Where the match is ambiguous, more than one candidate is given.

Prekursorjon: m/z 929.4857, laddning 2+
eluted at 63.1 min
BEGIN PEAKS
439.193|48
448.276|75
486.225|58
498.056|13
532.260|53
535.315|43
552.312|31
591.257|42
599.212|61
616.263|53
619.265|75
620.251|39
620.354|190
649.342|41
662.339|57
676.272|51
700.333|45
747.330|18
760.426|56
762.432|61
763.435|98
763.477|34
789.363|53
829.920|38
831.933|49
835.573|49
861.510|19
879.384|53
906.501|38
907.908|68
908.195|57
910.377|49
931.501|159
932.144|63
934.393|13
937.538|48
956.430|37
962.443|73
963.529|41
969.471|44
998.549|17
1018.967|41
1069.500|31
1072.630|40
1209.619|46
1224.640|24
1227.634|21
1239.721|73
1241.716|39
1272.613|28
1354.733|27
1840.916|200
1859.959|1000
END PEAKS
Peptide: SLSSEN(+0.98)GIAHVLNSSLTK [confident]
Formula: C78H132N22O30
Precursor mass error: +4.8 ppm
Neutral mass: 1856.957 Da
Order not shown by the fragments: S1-E5, S15-K18
Ion assignments:
m/z 448.276: y4+
m/z 535.315: y5+
m/z 649.342: y6+
m/z 762.432: y7+
m/z 861.510: y8+
m/z 998.549: y9+
m/z 1239.721: y12+
m/z 620.354: y12++
m/z 1354.733: y13+
m/z 619.265: b6+
m/z 676.272: b7+
m/z 789.363: b8+
m/z 1209.619: b12+
m/z 662.339: b13++
m/z 486.225: b5-H2O+

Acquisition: Derived from Flavobacterium johnsoniae. Sample conditions: medium: CYE medium. Cleavage enzyme: trypsin. Instrument of acquisition: timsTOF Pro.